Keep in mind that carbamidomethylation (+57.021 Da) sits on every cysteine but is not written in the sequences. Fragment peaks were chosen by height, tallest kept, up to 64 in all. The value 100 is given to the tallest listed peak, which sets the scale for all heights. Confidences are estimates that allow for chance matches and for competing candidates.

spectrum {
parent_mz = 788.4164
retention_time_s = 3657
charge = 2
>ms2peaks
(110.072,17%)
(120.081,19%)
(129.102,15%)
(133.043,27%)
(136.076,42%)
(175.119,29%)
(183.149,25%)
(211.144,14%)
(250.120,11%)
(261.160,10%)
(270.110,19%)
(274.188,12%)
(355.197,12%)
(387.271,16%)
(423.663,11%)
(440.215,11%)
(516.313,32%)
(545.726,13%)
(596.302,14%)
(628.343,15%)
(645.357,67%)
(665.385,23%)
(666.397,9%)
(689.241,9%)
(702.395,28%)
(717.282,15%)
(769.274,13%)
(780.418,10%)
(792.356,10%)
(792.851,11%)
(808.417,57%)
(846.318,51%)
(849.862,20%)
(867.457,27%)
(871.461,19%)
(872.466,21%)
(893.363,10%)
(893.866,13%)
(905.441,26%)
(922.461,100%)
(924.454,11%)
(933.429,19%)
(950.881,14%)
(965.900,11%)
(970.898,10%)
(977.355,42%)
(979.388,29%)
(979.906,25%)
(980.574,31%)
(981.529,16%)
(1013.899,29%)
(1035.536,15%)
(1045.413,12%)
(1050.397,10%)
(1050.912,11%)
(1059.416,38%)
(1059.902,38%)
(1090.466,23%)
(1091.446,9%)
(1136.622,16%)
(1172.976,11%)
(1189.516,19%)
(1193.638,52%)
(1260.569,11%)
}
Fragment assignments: y5 at 665.385 | y6 at 780.418 | y7 at 867.457 | y10 at 1136.622 | y11 at 1193.638 | y13^2 at 702.395 | b3 at 270.110 | b5 at 440.215 | b7 at 596.302 | y1-H2O at 129.102 | y12-NH3^2 at 645.357 | immonium Y at 136.076
First choice: GDPLGGVISN[Deamidated]YLLEK (high)
Modifications: deamidation on N10 | Formula: C71H114N16O24 | Calculated mass: 1574.8192 Da | Mass error: -0.6 ppm | Matched intensity: 23% | Bonds covered: 8 of 14 | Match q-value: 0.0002 | Species: Homo sapiens | Neutral mass: 1574.818 Da | Residues whose order the peaks leave open: G1-D2, G6-V7, Y11-K15

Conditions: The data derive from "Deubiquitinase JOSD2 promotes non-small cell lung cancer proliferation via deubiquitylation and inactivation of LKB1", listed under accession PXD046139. The sample was prepared from Homo sapiens. The sample: material: cell lysate affinity pull-down. The protease here was trypsin. How were the spectra acquired? On Q Exactive Plus, using HCD.